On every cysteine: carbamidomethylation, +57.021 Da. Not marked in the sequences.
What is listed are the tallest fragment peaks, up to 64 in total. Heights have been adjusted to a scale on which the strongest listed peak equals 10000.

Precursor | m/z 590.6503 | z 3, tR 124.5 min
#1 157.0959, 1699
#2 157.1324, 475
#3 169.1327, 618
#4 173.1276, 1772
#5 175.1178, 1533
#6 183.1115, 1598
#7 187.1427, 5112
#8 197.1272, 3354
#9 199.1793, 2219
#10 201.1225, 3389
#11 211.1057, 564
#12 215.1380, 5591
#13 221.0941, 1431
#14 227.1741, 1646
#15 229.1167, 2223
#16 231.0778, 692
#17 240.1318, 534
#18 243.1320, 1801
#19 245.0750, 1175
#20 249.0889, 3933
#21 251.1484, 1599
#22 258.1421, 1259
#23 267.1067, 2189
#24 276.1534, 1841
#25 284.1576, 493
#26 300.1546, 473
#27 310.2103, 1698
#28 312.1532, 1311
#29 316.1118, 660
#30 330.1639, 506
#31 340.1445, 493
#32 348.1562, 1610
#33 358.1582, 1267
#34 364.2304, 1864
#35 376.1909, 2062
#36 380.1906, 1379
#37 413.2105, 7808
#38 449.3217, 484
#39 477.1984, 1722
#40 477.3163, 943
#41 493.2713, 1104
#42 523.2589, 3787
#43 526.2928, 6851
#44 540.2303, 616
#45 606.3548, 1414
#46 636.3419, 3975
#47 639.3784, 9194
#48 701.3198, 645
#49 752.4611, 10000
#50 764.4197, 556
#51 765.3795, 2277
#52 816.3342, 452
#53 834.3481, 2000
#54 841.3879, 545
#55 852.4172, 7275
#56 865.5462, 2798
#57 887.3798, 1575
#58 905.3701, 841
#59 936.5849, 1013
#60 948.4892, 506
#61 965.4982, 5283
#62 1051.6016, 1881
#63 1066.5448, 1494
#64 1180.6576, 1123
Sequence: M(ox)TVELEDAIILLHEK (almost certain)
Modified residues: oxidation on M1 | Molecular formula: C78H132N18O26S | Monoisotopic mass: 1768.9281 Da | Precursor mass error: +0.6 ppm | Intensity explained: 67% | Cleavages seen: 12 of 14 | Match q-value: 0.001 | Order taken from the database: M1-T2, E14-K15
Peak identities:
#1 157.0959, 1699 = ?
#2 157.1324, 475 = ?
#3 169.1327, 618 = ?
#4 173.1276, 1772 = int. TV-CO
#5 175.1178, 1533 = ?
#6 183.1115, 1598 = int. TV-H2O
#7 187.1427, 5112 = ?
#8 197.1272, 3354 = ?
#9 199.1793, 2219 = int. II-CO
#10 201.1225, 3389 = int. TV
#11 211.1057, 564 = int. VE-H2O
#12 215.1380, 5591 = int. EL-CO
#13 221.0941, 1431 = a2
#14 227.1741, 1646 = int. II
#15 229.1167, 2223 = int. VE
#16 231.0778, 692 = b2-H2O
#17 240.1318, 534 = ?
#18 243.1320, 1801 = int. EL
#19 245.0750, 1175 = int. ED
#20 249.0889, 3933 = b2
#21 251.1484, 1599 = int. LH
#22 258.1421, 1259 = y2-H2O
#23 267.1067, 2189 = int. HE
#24 276.1534, 1841 = y2
#25 284.1576, 493 = b3-CH4SO
#26 300.1546, 473 = int. DAI
#27 310.2103, 1698 = ?
#28 312.1532, 1311 = int. TVE-H2O
#29 316.1118, 660 = int. EDA
#30 330.1639, 506 = int. TVE
#31 340.1445, 493 = ?
#32 348.1562, 1610 = b3
#33 358.1582, 1267 = int. LED
#34 364.2304, 1864 = int. LLH
#35 376.1909, 2062 = ?
#36 380.1906, 1379 = int. LHE
#37 413.2105, 7808 = y3
#38 449.3217, 484 = ?
#39 477.1984, 1722 = b4
#40 477.3163, 943 = int. ILLH
#41 493.2713, 1104 = int. LLHE
#42 523.2589, 3787 = ?
#43 526.2928, 6851 = y4
#44 540.2303, 616 = ?
#45 606.3548, 1414 = ?
#46 636.3419, 3975 = ?
#47 639.3784, 9194 = y5
#48 701.3198, 645 = ?
#49 752.4611, 10000 = y6
#50 764.4197, 556 = ?
#51 765.3795, 2277 = ?
#52 816.3342, 452 = b7-H2O
#53 834.3481, 2000 = b7
#54 841.3879, 545 = b8-CH4SO
#55 852.4172, 7275 = ?
#56 865.5462, 2798 = y7
#57 887.3798, 1575 = b8-H2O
#58 905.3701, 841 = ?
#59 936.5849, 1013 = y8
#60 948.4892, 506 = ?
#61 965.4982, 5283 = ?
#62 1051.6016, 1881 = y9
#63 1066.5448, 1494 = ?
#64 1180.6576, 1123 = y10

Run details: The digest was prepared with trypsin. The instrument used was Q Exactive.